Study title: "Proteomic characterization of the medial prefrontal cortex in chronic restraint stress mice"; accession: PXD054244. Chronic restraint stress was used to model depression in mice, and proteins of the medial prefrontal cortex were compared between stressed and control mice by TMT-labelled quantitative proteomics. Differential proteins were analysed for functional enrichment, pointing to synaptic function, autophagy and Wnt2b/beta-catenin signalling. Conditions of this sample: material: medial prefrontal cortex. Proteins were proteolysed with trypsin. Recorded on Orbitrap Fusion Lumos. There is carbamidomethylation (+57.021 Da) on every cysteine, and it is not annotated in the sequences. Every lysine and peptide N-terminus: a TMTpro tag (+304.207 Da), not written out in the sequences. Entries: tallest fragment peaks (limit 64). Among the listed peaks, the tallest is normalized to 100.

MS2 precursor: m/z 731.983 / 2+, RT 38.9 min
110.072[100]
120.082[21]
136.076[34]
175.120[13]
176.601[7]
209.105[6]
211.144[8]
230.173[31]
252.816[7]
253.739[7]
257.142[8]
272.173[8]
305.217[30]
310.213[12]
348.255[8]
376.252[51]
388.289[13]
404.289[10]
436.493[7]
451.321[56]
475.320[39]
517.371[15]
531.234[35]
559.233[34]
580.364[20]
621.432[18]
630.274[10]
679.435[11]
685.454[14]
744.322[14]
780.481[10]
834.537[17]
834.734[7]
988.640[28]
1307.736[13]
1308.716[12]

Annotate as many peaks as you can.
whole tag at 305.217, int. VPL at 310.213, a1 at 348.255, b1 at 376.252, y1 at 451.321, b2 at 475.320, y2 at 580.364, y3 at 679.435, b4 at 685.454, y6 at 988.640

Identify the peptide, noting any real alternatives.
AVPLVVEK
Confidence in the match: 99%